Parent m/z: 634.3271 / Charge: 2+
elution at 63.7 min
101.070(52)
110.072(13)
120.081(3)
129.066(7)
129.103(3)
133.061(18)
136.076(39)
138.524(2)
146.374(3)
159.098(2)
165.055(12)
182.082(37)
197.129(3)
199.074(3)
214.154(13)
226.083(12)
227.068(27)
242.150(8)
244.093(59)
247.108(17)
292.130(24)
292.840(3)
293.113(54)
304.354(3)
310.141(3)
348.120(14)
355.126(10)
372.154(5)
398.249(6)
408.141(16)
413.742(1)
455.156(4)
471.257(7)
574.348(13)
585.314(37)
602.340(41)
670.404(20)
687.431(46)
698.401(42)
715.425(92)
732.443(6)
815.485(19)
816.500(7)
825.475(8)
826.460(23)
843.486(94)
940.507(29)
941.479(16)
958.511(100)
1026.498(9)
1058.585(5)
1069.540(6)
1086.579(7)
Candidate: QIRGFIQDQY (very high)
PTMs: none
Formula: C57H86N16O17
Theoretical neutral mass: 1266.6357 Da
Precursor mass error: +3.1 ppm
Share of listed intensity explained: 82%
Protein: GATA zinc finger domain-containing protein 1 (GATAD1, Q8WUU5)
Position in protein: 169-178
Taxon: Homo sapiens
Measured neutral mass: 1266.640 Da
Residues whose order the peaks leave open: Q1-I2, G4-F5
Peak labels:
101.070(52) (a1)
110.072(13) (none)
120.081(3) (imm. F)
129.066(7) (none)
129.103(3) (none)
133.061(18) (none)
136.076(39) (imm. Y)
138.524(2) (none)
146.374(3) (none)
159.098(2) (none)
165.055(12) (none)
182.082(37) (y1)
197.129(3) (none)
199.074(3) (none)
214.154(13) (a2)
226.083(12) (none)
227.068(27) (none)
242.150(8) (b2)
244.093(59) (int. QD)
247.108(17) (none)
292.130(24) (y2-H2O)
292.840(3) (none)
293.113(54) (y2-NH3)
304.354(3) (none)
310.141(3) (y2)
348.120(14) (none)
355.126(10) (none)
372.154(5) (int. QDQ)
398.249(6) (b3)
408.141(16) (y3-NH3)
413.742(1) (none)
455.156(4) (none)
471.257(7) (none)
574.348(13) (a5)
585.314(37) (b5-NH3)
602.340(41) (b5)
670.404(20) (none)
687.431(46) (a6)
698.401(42) (b6-NH3)
715.425(92) (b6)
732.443(6) (none)
815.485(19) (a7)
816.500(7) (none)
825.475(8) (b7-H2O)
826.460(23) (b7-NH3)
843.486(94) (b7)
940.507(29) (b8-H2O)
941.479(16) (b8-NH3)
958.511(100) (b8)
1026.498(9) (y8)
1058.585(5) (none)
1069.540(6) (b9-NH3)
1086.579(7) (b9)

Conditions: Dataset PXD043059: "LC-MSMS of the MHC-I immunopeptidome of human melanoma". The biological material was derived from Homo sapiens. Sample details: extract: MHC class I immunoprecipitated peptides. Digestion: none; peptides measured without protease treatment. MS used: orbitrap.